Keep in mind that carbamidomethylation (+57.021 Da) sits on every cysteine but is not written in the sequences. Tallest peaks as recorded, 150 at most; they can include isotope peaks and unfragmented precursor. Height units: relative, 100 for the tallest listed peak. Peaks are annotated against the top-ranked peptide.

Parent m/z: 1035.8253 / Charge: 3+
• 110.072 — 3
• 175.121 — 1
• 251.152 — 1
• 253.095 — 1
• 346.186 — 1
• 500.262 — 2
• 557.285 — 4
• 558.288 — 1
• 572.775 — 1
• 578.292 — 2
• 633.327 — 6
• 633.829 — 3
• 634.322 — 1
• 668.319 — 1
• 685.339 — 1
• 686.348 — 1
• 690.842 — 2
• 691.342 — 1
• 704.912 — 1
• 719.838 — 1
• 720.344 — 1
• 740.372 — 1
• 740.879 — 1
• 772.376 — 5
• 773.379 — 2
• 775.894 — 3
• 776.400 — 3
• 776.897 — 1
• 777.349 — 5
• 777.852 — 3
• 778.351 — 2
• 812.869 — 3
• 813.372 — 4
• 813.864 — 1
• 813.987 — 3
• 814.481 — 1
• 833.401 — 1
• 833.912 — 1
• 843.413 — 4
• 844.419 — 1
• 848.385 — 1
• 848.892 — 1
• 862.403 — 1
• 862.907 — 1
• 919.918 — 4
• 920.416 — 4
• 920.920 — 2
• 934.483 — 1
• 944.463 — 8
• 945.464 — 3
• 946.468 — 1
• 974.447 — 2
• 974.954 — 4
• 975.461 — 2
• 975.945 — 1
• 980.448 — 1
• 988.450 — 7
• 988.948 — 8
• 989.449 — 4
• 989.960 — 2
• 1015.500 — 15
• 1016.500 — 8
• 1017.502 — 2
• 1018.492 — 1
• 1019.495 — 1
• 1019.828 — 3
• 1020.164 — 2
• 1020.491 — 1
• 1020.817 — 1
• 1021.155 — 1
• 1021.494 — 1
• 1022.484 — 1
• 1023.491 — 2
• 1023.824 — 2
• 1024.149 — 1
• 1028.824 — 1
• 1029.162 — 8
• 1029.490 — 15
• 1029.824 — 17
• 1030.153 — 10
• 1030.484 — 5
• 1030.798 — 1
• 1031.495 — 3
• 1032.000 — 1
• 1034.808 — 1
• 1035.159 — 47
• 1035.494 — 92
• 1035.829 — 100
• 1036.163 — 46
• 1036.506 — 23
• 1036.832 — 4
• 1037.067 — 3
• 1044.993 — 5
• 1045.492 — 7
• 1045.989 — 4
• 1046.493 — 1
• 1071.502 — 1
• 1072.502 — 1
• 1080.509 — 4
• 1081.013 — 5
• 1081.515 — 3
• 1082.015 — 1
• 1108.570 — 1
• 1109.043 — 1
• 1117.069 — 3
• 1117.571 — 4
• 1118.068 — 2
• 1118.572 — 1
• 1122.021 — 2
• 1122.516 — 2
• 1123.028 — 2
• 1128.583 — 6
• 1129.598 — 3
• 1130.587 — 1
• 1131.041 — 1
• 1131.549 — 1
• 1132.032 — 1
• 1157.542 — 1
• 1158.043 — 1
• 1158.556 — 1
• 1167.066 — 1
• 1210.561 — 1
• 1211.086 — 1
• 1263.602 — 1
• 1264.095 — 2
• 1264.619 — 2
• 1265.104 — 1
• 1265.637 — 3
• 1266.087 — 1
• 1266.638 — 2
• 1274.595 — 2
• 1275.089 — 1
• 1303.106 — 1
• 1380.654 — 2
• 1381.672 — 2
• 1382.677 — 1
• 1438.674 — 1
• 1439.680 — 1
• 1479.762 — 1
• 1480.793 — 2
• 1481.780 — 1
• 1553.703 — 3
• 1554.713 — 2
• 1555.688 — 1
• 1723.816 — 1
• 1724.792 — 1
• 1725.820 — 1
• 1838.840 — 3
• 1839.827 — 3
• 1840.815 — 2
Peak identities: y1 (175.121), y4 (346.186), y6 (500.262), y7 (557.285), y8 (685.339), y9 (772.376), y10 (843.413), y11 (944.463), y12 (1015.500), y13 (1128.583), y14 (1265.637), y14^2 (633.327), y15^2 (690.842), y16 (1479.762), y16^2 (740.372), y17^2 (775.894), y18^2 (833.401), y28^2 (1263.602), b17 (1725.820), b24^2 (1211.086), y8-NH3 (668.319), b19-H2O^2 (980.448), b25-H2O^2 (1266.087), parent^3 (1035.829), HL internal (251.152), DH internal (253.095), imm. H (110.072), y7 M+1 (558.288), y14^2 M+1 (633.829), y8 M+1 (686.348), y15^2 M+1 (691.342), y16^2 M+1 (740.879), y9 M+1 (773.379), y17^2 M+1 (776.400), y17^2 M+2 (776.897), y10 M+1 (844.419), y11 M+1 (945.464), y11 M+2 (946.468), y12 M+1 (1016.500), y12 M+2 (1017.502), parent^3 M+1 (1036.163), parent^3 M+2 (1036.506), parent^3 M+3 (1036.832), y28^2 M+1 (1264.095), y14 M+1 (1266.638)
Candidate: [Acetyl]-HMLRPAGGGGSTFEDAVDHLATASQGPGGGGR
Match confidence: fairly confident
PTMs: acetylation on the N-terminus; Chemical formula: C129H201N43O45S; Calculated monoisotopic mass: 3104.4482 Da; Precursor error: +1.9 ppm; Protein match: TBC1 domain family member 25 (TBC1D25, Q3MII6); Position in protein: 469-500; Protein's organism: Homo sapiens; Order not fixed by the main ion series: H1-R4, P5-E14, P27-G28

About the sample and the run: The origin of the sample is Homo sapiens. The digestion used trypsin. The technique used to fragment the peptides was HCD.